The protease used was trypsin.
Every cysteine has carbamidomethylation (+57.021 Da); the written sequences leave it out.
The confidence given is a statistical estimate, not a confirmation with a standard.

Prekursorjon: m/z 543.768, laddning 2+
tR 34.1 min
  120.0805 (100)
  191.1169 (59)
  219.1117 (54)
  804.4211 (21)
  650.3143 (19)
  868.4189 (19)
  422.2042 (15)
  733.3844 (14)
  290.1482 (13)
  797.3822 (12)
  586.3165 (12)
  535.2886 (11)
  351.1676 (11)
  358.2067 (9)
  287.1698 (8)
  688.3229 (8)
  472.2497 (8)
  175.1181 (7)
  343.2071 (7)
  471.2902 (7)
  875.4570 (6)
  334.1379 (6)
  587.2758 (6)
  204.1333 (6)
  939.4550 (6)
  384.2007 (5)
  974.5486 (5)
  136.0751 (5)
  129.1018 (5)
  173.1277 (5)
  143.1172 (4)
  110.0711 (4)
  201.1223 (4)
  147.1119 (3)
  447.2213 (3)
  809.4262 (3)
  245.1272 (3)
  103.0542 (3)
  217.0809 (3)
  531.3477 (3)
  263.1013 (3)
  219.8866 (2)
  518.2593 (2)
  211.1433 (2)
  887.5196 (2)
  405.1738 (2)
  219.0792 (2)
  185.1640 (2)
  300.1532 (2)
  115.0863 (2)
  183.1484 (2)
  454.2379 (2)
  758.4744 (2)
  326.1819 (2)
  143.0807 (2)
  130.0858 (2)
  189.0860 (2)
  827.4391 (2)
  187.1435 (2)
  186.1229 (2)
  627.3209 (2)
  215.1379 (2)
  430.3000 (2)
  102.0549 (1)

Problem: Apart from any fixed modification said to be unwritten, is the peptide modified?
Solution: Yes, as follows: oxidation on M8.

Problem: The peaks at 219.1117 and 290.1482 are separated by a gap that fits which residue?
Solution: Measured gap 71.0365 versus residue mass 71.0371: a match to alanine (A).

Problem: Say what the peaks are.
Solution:
y1 147.11
y2 204.13
y3 351.17
y4 422.20
y5 535.29
y6 650.31
y7 797.38
y8 868.42
y9 939.46
b2 219.11
b3 290.15
y1-H2O 129.10
y1-NH3 130.09
y2-H2O 186.12
y3-CH4SO 287.17
y3-NH3 334.14
y4-CH4SO 358.21
y4-NH3 405.17
y5-CH4SO 471.29
y5-NH3 518.26
y6-CH4SO 586.32
y7-CH4SO 733.38
y8-CH4SO 804.42
y9-CH4SO 875.46
a2 191.12
AA-CO internal 115.09
AA internal 143.08
AM[Oxidation] internal 219.08
FD internal 263.10
DIA internal 300.15
AFDI internal 447.22
imm F 120.08

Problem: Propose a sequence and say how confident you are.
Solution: FAAFDIAM[Oxidation]GK, secure, 99%

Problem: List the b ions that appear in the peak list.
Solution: b2 and b3.